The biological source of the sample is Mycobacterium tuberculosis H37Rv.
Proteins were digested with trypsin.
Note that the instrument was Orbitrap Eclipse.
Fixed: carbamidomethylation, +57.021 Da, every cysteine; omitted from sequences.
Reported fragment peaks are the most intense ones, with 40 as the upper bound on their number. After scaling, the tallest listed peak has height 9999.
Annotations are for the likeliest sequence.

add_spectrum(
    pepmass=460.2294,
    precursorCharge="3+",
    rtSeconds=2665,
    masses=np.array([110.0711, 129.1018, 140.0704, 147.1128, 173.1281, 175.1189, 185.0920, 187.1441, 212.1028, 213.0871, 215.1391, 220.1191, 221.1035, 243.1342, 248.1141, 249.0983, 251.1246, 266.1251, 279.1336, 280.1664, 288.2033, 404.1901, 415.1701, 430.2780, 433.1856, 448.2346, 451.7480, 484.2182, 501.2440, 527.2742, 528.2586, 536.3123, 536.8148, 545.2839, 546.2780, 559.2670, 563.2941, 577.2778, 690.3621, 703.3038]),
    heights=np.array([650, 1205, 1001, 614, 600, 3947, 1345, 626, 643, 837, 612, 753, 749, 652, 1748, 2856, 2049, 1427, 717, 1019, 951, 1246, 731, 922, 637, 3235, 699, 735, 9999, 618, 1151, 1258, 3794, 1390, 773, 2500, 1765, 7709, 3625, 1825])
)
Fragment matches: 175.12 is y(1) +R; 404.19 is y(3) +ND; 501.24 is y(4) +P; 251.12 is y(4) 2+; 703.30 is y(6) +SD; 266.13 is b(2) +QH; 563.29 is b(5) +PSL; 484.22 is y(4)-NH3; 248.11 is b(2)-H2O; 249.10 is b(2)-NH3; 433.19 is b(4)-NH3; 545.28 is b(5)-H2O; 185.09 is internal-PS; 212.10 is internal-PN; 213.09 is internal-DP; 110.07 is imm(H)
Top candidate: QHPSLLSDPNDR
Confidence: 0.99
Modifications: none; Chemical formula: C57H91N19O21; Precursor mass error: +1.9 ppm; Explained intensity: 48%; Bonds covered: 6 of 11; Source protein: Uncharacterized protein Rv0502 (Rv0502, P9WKT1); Location: 36-47; Taxon: Mycobacterium tuberculosis; Neutral mass: 1377.666 Da; Order not shown by the fragments: Q1-H2, P3-L5, S7-D8, N10-D11